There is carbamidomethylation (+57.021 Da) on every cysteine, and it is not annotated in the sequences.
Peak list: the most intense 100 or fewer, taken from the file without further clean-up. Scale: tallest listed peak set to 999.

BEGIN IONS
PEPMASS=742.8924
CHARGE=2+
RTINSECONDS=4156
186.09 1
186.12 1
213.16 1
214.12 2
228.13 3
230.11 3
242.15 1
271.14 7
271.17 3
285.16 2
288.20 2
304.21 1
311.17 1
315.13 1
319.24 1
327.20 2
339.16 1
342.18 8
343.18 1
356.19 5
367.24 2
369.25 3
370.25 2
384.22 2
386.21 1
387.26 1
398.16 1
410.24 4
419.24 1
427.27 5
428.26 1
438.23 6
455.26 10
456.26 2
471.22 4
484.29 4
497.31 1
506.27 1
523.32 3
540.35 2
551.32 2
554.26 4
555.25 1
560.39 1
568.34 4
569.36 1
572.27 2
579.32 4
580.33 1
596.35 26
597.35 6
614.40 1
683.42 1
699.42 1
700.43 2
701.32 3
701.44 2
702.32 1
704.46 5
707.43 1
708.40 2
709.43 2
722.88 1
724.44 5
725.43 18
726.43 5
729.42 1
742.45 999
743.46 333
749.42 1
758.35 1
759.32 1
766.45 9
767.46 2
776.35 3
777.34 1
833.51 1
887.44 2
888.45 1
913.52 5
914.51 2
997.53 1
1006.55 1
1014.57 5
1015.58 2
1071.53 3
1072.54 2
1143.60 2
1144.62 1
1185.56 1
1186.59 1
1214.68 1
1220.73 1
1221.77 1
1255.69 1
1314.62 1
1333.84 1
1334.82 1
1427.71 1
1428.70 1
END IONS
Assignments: y5 at 596.35, y7 at 766.45, b3 at 342.18, b2 at 271.14, y5 13C at 597.35, y9 at 1014.57, y8 at 913.52, b5-H2O at 554.26, b4 at 471.22, y5-NH3 at 579.32, b6-H2O at 701.32, b7 at 776.35, y2 at 230.11, b5 at 572.27, y10 at 1143.60, y9 13C at 1015.58, y6 at 709.43, internal PLR at 367.24, b11 at 1255.69, internal NAE at 315.13, y3 at 386.21, b7-H2O at 758.35, y7-NH3 at 749.42, b3 13C at 343.18, b7-NH3 at 759.32, b6-H2O 13C at 702.32, y9-NH3 at 997.53
Top hit: (+43.01)-LNAETFGIPLRPN
Probability correct: 99%
Molecular formula: C66H105N19O20
Calculated mass: 1483.7783 Da
Precursor error: -5.4 ppm
Matched intensity: 7%
Cleavages seen: 9 of 12
Protein: Protein LSM14 homolog A (LSM14A, Q8ND56)
Species: Homo sapiens
Observed mass: 1483.770 Da
Order not shown by the fragments: L1-N2, P9-L10, P12-N13

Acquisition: Material from Homo sapiens was analysed. Experimental condition: strain: BT-474; material: cultured breast cancer cells; extract: full proteome, hydrophilic strong anion exchange fractionation; fraction: 5. The data were collected using HCD fragmentation.